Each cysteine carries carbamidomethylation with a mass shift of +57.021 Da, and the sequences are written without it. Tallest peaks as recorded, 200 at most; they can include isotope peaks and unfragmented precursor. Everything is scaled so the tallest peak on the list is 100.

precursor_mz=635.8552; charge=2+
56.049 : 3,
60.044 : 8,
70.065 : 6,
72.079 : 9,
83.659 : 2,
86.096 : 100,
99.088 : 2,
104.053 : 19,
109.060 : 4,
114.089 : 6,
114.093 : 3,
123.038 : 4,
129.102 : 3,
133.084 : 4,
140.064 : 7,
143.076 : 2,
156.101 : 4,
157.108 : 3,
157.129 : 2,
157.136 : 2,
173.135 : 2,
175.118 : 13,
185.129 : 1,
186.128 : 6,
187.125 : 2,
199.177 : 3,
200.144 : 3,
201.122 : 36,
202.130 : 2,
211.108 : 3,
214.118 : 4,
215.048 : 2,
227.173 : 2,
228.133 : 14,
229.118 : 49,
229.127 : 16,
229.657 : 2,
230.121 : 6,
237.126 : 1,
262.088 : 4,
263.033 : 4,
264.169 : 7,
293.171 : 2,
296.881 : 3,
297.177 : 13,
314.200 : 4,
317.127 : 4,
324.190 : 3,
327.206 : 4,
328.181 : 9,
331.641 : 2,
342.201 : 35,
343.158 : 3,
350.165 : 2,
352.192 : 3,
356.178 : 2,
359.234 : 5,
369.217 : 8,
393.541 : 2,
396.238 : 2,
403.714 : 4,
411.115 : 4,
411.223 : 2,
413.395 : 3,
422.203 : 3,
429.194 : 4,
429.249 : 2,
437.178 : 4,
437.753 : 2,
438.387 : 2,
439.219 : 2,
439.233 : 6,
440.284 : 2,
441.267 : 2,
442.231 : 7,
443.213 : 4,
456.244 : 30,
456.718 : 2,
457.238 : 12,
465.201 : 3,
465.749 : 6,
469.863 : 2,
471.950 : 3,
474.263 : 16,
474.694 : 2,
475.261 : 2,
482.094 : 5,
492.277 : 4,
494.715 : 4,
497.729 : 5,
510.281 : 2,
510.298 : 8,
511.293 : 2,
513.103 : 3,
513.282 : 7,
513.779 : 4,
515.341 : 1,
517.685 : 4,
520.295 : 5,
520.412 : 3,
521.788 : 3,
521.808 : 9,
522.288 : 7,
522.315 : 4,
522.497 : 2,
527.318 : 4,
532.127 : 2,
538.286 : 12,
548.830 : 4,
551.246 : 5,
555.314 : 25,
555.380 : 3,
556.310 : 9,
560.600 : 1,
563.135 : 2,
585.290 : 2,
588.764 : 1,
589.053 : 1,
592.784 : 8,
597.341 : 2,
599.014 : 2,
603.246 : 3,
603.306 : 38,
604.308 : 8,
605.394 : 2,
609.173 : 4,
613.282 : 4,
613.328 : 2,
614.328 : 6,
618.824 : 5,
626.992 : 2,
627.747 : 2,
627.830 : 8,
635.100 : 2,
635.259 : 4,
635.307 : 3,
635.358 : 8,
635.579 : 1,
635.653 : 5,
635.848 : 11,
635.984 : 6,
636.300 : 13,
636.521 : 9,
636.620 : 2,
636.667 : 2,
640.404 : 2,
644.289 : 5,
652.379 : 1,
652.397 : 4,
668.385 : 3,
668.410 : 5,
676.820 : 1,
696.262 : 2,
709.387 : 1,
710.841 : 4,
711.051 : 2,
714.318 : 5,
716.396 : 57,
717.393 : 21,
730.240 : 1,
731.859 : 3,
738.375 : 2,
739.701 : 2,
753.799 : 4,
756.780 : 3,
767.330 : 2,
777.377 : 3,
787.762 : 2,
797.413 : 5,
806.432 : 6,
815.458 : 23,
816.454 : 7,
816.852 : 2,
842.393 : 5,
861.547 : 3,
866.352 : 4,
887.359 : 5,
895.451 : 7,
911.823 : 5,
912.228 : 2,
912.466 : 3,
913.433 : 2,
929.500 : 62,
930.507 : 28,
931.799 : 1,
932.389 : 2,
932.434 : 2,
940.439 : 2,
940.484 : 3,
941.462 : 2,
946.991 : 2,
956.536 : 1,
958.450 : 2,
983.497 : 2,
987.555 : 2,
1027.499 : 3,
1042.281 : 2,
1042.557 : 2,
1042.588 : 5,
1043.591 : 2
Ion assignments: 175.118 y1+, 359.234 y3+, 474.263 y4+, 603.306 y5+, 716.396 y6+, 815.458 y7+, 929.500 y8+, 1042.588 y9+, 521.788 y9++, 229.118 b2+, 342.201 b3+, 456.244 b4+, 555.314 b5+, 668.385 b6+, 912.466 b8+, 983.497 b9+, 157.108 y1-H2O+, 457.238 y4-NH3+, 585.290 y5-H2O+, 513.282 y9-NH3++, 211.108 b2-H2O+, 324.190 b3-H2O+, 439.219 b4-NH3+, 538.286 b5-NH3+, 895.451 b8-NH3+, 201.122 a2+, 527.318 a5+, 640.404 a6+, 635.848 p++, 185.129 AI internal, 214.118 NV internal, 227.173 LI internal, 228.133 IN internal, 429.194 LEDA internal, 440.284 LINV internal, 72.079 V immonium, 86.096 L/I immonium, 230.121 b2+ isotope, 513.779 y9-NH3++ isotope, 604.308 y5+ isotope, 930.507 y8+ isotope, 1043.591 y9+ isotope
Rank 1: DLINVLEDAIR [secure]
Modified residues: none | Elemental formula: C55H95N15O19 | Calculated monoisotopic mass: 1269.6929 Da | Share of listed intensity explained: 52% | Cleavages seen: 9 of 10 | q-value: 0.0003 | Order taken from the database: D1-L2

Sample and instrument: Source species: Morus alba. Enzyme used for proteolysis: trypsin. Acquired on 6550 iFunnel Q-TOF LC/MS with CID.